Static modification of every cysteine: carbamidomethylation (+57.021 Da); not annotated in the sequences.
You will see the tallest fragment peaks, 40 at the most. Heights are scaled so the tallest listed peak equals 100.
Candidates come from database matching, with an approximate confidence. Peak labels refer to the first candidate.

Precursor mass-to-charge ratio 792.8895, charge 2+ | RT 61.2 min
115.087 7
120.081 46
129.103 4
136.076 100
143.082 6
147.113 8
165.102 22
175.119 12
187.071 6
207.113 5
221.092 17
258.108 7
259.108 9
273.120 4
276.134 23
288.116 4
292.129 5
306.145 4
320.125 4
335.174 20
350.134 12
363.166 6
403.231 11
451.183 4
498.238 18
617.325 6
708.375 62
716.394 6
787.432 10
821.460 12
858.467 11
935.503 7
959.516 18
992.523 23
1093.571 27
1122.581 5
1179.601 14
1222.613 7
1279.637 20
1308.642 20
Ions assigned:
147.113,y1 +K
335.174,y3 +GM
498.238,y4 +Y
708.375,y6 +PL
821.460,y7 +L
935.503,y8 +N
992.523,y9 +G
1093.571,y10 +T
1222.613,y11 +E
1279.637,y12 +G
143.082,b2 +AA
306.145,b3 +Y
363.166,b4 +G
129.103,y1-H2O
115.087,a2
187.071,internal GE
221.092,internal YG
273.120,internal TGN
292.129,internal AYG
350.134,internal YGE
451.183,internal YGET
136.076,imm(Y)
Proposed sequence: AAYGETGNLPLYGMK (0.99)
Error: -0.6 ppm; Protein match: TonB-dependent receptor (MXAN_4746, Q1D365); Location: 623-637; Measured neutral mass: 1583.764 Da

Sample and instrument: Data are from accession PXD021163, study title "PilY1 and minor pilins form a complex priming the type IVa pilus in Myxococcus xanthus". The origin of the sample is Myxococcus xanthus DK 1622. Conditions of this sample: strain: DK1622 derivative. Digestion was done with trypsin. The spectra were recorded on Q Exactive.